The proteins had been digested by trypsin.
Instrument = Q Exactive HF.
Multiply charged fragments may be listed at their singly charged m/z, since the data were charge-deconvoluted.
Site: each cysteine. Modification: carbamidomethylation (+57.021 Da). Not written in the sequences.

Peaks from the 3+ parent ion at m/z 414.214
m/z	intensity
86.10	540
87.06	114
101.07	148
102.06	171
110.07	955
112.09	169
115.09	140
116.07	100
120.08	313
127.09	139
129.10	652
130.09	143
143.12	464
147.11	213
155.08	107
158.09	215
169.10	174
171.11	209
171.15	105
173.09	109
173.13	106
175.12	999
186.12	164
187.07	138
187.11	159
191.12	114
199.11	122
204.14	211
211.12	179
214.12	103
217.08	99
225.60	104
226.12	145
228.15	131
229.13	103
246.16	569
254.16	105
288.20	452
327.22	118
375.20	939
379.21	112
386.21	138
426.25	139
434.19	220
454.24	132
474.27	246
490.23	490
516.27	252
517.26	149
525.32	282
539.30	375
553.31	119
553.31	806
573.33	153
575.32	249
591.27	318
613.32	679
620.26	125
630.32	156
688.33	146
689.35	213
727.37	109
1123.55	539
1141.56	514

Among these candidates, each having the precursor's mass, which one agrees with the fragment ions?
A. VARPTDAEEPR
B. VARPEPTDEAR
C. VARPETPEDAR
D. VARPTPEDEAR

B = VARPEPTDEAR.

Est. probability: 0.99
Assigned peaks: 102.06 (imm E), 112.09 (imm R-NH3), 143.12 (a2), 158.09 (y1-NH3), 171.11 (b2), 175.12 (y1), 228.15 (y2-H2O), 229.13 (y2-NH3), 246.16 (y2), 327.22 (b3), 375.20 (y3), 454.24 (ARPE internal), 490.23 (y4), 525.32 (a5), 553.31 (b5), 591.27 (y5), 688.33 (y6), 1123.55 (y10-H2O), 1141.56 (y10)